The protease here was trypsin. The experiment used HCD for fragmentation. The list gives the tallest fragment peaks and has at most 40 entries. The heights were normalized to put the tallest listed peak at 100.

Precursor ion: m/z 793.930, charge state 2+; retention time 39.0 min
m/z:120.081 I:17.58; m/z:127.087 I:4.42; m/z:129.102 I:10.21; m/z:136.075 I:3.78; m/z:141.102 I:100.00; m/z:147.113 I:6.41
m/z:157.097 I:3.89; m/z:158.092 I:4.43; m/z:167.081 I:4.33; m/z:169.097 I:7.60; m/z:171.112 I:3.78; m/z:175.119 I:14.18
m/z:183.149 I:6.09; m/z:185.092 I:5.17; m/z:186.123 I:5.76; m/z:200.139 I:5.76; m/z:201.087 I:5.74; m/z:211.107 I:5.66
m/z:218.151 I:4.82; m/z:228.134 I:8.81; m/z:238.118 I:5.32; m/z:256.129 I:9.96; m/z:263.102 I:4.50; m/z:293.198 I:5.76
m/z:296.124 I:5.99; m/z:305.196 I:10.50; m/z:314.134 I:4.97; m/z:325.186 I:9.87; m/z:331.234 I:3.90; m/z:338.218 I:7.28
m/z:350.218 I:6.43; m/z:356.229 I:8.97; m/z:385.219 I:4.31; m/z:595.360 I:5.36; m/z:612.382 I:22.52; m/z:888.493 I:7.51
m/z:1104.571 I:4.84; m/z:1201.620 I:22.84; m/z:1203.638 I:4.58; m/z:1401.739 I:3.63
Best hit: K(cam)SLPSEFEPINLR (low); (cam)-KSLPSEFEPINLR (very low)
Localization is not certain.
Peaks accounted for for the leading candidate: 120.081 [imm F], 158.092 [y1-NH3], 175.119 [y1], 256.129 [b2-NH3], 296.124 [int. PSE-H2O], 314.134 [int. PSE], 325.186 [int. PIN], 385.219 [y3-NH3], 595.360 [y5-NH3], 612.382 [y5], 888.493 [y7], 1104.571 [y9], 1201.620 [y10], 1401.739 [y12]